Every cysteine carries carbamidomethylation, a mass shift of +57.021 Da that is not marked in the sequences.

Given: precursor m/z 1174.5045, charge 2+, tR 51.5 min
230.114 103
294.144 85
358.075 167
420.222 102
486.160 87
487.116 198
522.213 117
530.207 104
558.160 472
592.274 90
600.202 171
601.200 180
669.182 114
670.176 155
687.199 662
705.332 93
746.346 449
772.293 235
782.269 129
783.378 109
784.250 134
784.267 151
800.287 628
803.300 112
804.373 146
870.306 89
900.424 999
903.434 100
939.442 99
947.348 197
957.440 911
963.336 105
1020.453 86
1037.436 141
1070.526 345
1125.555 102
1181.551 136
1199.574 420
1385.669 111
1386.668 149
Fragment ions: 420.22 y4; 592.27 y6; 746.35 y8; 900.42 y10; 957.44 y11; 1070.53 y12; 1199.57 y13; 1385.67 y15; 558.16 b4; 687.20 b5; 800.29 b6; 963.34 b7; 939.44 y11-H2O; 1181.55 y13-H2O; 669.18 b5-H2O; 670.18 b5-NH3; 782.27 b6-H2O; 772.29 a6; 486.16 int Y[Phospho]EL; 600.20 int NY[Phospho]EL; 1386.67 y15 iso1
Candidate peptides:
  AENY[Phospho]ELYSVELGPGPGGDMAAK: 99%
Modified residues: phosphorylation on Y4 | Chemical formula: C99H151N24O38PS | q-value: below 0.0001 | Protein's organism: Homo sapiens | Precursor neutral mass: 2346.994 Da | Residues whose order the peaks leave open: A1-Y4, S8-V9, P13-G14, P15-G16, G17-D18, M19-K22

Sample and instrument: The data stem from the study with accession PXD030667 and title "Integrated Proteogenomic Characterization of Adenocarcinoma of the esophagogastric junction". The sample is from Homo sapiens. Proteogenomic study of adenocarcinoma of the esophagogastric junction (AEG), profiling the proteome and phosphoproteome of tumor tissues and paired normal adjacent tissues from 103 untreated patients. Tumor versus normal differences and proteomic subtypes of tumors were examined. Enzymatic digestion was performed using trypsin. These spectra were measured on autoflex.